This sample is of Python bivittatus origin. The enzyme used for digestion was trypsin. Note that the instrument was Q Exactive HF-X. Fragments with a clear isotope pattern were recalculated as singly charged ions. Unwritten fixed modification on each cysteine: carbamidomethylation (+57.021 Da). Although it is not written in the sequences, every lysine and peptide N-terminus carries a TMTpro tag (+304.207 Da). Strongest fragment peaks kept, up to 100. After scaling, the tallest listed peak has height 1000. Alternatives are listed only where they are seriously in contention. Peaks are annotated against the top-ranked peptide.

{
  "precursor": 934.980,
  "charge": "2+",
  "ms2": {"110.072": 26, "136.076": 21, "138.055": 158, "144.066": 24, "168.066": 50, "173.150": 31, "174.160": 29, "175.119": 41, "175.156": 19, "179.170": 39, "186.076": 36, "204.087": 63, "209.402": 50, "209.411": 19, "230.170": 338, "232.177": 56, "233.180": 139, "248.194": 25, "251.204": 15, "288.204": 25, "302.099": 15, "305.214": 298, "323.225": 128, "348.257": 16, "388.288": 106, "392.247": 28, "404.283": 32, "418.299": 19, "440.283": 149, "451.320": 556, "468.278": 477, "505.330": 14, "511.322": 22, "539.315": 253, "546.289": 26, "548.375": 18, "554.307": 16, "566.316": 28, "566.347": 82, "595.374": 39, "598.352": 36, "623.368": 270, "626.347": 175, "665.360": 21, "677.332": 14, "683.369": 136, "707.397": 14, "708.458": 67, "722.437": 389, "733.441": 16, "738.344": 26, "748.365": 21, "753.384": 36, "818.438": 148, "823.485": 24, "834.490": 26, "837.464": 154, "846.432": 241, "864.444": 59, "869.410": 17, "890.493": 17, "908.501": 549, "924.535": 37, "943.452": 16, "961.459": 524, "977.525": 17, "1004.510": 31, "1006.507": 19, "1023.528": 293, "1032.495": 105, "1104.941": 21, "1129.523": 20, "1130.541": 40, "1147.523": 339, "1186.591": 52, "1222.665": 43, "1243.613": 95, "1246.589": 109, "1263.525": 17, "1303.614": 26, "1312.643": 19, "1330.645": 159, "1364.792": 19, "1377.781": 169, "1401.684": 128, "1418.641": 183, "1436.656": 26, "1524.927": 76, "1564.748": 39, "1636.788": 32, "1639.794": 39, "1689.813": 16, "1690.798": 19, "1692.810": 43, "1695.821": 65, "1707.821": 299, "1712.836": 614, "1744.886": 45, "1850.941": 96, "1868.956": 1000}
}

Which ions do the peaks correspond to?
136.076 -> immonium Y, 302.099 -> internal N(+0.98)AD, 305.214 -> intact tag, 440.283 -> a1, 451.320 -> y1, 468.278 -> b1, 511.322 -> a2, 539.315 -> b2, 566.347 -> y2, 598.352 -> a3, 623.368 -> y3, 626.347 -> b3, 665.360 -> b4-18, 683.369 -> b4, 722.437 -> y4, 818.438 -> a5, 837.464 -> y5, 846.432 -> b5, 890.493 -> y6-18, 908.501 -> y6, 943.452 -> b6-18, 961.459 -> b6, 1006.507 -> y7-17, 1023.528 -> y7, 1032.495 -> b7, 1129.523 -> b8-18, 1147.523 -> b8, 1186.591 -> y8, 1243.613 -> y9, 1246.589 -> b9, 1303.614 -> b10, 1312.643 -> y10-18, 1330.645 -> y10, 1401.684 -> y11, 1418.641 -> b11, 1868.956 -> p

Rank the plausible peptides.
- YASGYN(+0.98)ADVGDK 99%

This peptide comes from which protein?
NADH dehydrogenase [ubiquinone] 1 alpha subcomplex subunit 10, mitochondrial (NDUFA10, A0A9F2R2L3), residues 353 to 364.

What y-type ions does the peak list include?
y1, y2, y3, y4, y5, y6, y7, y8, y9, y10 and y11.